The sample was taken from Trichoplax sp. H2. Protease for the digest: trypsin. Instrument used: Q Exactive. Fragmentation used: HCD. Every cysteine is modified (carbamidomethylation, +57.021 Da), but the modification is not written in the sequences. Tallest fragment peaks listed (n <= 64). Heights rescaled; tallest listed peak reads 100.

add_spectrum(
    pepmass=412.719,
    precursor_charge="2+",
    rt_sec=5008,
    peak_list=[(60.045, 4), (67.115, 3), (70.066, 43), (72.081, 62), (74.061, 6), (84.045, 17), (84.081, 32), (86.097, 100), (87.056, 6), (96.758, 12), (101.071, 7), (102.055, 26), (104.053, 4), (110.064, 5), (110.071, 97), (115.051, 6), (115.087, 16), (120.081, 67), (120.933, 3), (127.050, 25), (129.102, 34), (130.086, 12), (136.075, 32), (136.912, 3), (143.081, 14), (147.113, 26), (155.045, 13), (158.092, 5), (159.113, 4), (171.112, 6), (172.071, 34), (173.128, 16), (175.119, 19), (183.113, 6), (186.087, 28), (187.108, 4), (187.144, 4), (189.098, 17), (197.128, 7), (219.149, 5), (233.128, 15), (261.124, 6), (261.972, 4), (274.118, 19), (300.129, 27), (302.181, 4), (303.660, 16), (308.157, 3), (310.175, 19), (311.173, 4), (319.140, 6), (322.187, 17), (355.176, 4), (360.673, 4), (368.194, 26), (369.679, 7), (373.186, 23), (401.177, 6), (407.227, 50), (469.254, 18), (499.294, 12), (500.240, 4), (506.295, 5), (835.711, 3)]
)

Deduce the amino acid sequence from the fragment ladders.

Precursor neutral mass is 823.423 Da (m/z 412.719, charge state 2+).

Here is the y series, read from the C-terminus and starting from water plus a proton (19.018):
y1 147.113: +128.095 = K
y2 310.175: +163.062 = Y
y3 407.227: +97.052 = P
y4 506.295: +99.068 = V
MH+ exceeds the last y ion by 318.14, corresponding to a gap, not read here

b series from the N-terminal end, starting value H+ (1.007):
b2 172.071: +171.064 = maybe G + N; order not shown
b3 319.140: +147.069 = F

From these steps alone: [171.064]FVPYK.

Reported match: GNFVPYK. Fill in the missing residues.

171.064: GN, 171.064 by calculation
Calculated mass 823.423 Da; observed 823.423 Da.

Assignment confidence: confident, 99%
Interpreted peaks: F immonium at 120.081 | V immonium at 72.081 | y3 at 407.227 | P immonium at 70.066 | y1-H2O at 129.102 | b2 at 172.071 | K-NH3 immonium at 84.081 | Y immonium at 136.075 | y1 at 147.113 | y2 at 310.175 | b2-NH3 at 155.045 | y1-NH3 at 130.086 | N immonium at 87.056 | b3 at 319.140 | b4-NH3 at 401.177 | y4 at 506.295